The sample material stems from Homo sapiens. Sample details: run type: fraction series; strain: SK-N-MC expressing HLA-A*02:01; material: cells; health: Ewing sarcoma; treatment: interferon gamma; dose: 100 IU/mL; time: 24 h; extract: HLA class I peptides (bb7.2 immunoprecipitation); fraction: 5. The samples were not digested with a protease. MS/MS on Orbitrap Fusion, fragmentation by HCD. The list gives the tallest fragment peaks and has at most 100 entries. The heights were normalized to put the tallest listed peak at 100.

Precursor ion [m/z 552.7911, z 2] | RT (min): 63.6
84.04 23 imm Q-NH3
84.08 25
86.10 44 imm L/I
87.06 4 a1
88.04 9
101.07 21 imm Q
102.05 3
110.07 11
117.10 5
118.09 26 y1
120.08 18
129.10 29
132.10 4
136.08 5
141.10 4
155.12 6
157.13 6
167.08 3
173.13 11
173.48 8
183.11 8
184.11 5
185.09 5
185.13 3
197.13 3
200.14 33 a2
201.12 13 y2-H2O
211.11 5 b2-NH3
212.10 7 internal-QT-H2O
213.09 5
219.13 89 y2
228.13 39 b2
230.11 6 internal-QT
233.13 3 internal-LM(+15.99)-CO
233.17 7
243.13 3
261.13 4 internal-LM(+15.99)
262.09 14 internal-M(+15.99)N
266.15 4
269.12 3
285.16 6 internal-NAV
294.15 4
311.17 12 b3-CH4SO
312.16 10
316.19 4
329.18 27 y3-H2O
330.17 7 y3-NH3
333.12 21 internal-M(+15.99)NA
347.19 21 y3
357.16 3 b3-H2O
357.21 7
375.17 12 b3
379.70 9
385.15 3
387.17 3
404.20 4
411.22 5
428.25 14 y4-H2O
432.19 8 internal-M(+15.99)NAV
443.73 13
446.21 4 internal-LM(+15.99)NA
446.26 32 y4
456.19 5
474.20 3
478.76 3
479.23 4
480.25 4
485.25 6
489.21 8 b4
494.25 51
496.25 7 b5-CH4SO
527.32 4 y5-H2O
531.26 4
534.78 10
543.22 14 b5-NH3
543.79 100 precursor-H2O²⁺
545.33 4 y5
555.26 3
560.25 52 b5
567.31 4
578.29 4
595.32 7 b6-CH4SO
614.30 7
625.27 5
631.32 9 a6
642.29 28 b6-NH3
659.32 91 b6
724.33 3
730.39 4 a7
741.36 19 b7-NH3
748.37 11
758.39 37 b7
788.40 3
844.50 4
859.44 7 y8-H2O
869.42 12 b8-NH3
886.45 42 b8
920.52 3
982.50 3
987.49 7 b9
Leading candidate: NLM(+15.99)NAVVQTV (confidence 99%)
Cleavages seen: 8 of 9
Measured neutral mass: 1103.568 Da